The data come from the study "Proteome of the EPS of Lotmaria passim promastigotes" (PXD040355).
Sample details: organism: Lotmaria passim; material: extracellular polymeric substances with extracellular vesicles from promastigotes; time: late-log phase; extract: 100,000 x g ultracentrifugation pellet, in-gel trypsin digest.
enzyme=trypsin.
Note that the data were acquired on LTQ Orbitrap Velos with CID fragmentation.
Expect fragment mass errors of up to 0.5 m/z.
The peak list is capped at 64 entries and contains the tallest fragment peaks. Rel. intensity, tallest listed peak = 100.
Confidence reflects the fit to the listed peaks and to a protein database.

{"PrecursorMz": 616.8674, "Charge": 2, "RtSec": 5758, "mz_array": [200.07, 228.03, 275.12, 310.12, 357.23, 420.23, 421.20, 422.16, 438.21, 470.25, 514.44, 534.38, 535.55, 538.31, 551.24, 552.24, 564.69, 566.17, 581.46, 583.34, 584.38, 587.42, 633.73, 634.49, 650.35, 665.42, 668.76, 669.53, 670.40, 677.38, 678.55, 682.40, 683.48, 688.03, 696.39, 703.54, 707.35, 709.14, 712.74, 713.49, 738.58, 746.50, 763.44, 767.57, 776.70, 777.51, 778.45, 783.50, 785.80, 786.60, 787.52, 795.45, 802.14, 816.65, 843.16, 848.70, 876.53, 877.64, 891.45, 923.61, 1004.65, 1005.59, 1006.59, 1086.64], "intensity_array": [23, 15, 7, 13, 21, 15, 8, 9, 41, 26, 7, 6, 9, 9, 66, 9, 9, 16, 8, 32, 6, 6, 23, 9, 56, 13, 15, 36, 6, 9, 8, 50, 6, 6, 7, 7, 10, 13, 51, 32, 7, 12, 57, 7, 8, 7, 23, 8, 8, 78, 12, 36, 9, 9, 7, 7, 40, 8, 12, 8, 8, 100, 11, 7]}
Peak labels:
m/z 310.12: y2 +YK
m/z 438.21: y3 +Q
m/z 551.24: y4 +L
m/z 650.35: y5 +V
m/z 763.44: y6 +L
m/z 876.53: y7 +L
m/z 1005.59: y8 +E
m/z 228.03: b2 +NI
m/z 357.23: b3 +E
m/z 470.25: b4 +L
m/z 583.34: b5 +L
m/z 682.40: b6 +V
m/z 795.45: b7 +L
m/z 923.61: b8 +Q
m/z 1086.64: b9 +Y
m/z 420.23: y3-H2O
m/z 534.38: y4-NH3
m/z 665.42: b6-NH3
m/z 778.45: b7-NH3
m/z 200.07: a2
m/z 767.57: a7
m/z 552.24: y4 M+1
m/z 584.38: b5 M+1
m/z 683.48: b6 M+1
m/z 877.64: y7 M+1
m/z 1006.59: y8 M+1
Plausible peptides: {"NIELLVLQYK": 0.99}
Modified residues: none
Formula: C58H97N13O16
Calculated monoisotopic mass: 1231.7176 Da
Matched intensity: 58%
Bond coverage: 8 of 9
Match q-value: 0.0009
Order taken from the database: N1-I2